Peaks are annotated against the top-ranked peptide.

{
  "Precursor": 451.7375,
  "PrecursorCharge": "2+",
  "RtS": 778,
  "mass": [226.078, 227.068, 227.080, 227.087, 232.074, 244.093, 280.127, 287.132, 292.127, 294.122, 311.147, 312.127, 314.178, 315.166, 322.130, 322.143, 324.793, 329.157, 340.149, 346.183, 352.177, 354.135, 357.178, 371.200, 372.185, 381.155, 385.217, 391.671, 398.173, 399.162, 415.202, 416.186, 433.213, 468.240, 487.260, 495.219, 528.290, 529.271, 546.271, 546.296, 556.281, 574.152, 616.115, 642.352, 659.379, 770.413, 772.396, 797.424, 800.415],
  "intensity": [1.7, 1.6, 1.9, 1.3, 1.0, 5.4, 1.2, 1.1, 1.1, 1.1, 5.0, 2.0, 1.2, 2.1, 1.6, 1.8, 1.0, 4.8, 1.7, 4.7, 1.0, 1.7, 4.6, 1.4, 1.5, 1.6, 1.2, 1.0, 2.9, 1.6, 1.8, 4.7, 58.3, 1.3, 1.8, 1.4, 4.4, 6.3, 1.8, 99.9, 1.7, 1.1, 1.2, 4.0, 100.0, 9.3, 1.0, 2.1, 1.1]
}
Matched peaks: 226.08 b2-H2O, 227.07 b2-NH3, 244.09 b2, 315.17 LSN internal, 329.16 y3-NH3, 340.15 b3-NH3, 346.18 y3, 357.18 b3, 372.19 LSNG internal, 385.22 y7-H2O²⁺, 415.20 y4-H2O, 416.19 y4-NH3, 433.21 y4, 528.29 y5-H2O, 529.27 y5-NH3, 546.30 y5, 642.35 y6-NH3, 659.38 y6, 770.41 y7-NH3
Interpretation: DQLLSNGR - secure
Modified residues: none
Formula: C36H63N13O14
Precursor mass error: -1.4 ppm
Intensity explained: 87%
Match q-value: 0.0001
Protein: Protein-arginine deiminase (PADI6, A0AAA9TGP5)
Position in protein: 528-535
Protein's organism: Bos taurus
Neutral mass: 901.460 Da

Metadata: The sample material stems from Bos taurus. Experimental condition: material: pool of 4 embryos; time: 8-12 cell stage. The protease here was trypsin. The data come from timsTOF.